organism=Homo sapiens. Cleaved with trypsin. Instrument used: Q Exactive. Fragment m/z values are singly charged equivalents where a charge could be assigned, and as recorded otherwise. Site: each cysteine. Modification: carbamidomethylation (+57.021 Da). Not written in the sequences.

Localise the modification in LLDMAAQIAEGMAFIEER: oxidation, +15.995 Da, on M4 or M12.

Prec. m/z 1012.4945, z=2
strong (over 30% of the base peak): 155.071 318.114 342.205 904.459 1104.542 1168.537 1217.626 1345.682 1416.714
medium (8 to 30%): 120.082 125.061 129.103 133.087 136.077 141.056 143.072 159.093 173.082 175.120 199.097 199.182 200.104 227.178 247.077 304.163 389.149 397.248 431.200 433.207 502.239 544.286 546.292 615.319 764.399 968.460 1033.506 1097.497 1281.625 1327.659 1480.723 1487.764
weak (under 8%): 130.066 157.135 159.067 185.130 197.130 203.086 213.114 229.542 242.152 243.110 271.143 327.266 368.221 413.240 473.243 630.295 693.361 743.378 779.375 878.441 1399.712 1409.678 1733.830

A fit to y8 at 968.460, y10 at 1168.537 and y11 at 1281.625 is obtained with M12 and not with M4. M12 is the site: LLDMAAQIAEGM(ox)AFIEER.

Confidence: very strong, 99%
Peak assignments: {"120.08": "imm F", "175.12": "y1", "199.18": "a2", "227.18": "b2", "271.14": "AAQ internal", "304.16": "y2", "318.11": "DMA internal", "342.21": "b3", "389.15": "DMAA internal", "431.20": "LDMA internal", "433.21": "y3", "473.24": "b4", "544.29": "b5", "546.29": "y4", "615.32": "b6", "693.36": "y5", "743.38": "b7", "764.40": "y6", "904.46": "y8-CH4SO", "968.46": "y8", "1033.51": "y9-CH4SO", "1097.50": "y9", "1104.54": "y10-CH4SO", "1168.54": "y10", "1217.63": "y11-CH4SO", "1281.63": "y11", "1345.68": "y12-CH4SO", "1409.68": "y12", "1416.71": "y13-CH4SO", "1480.72": "y13", "1487.76": "y14-CH4SO", "1733.83": "y16-CH4SO"}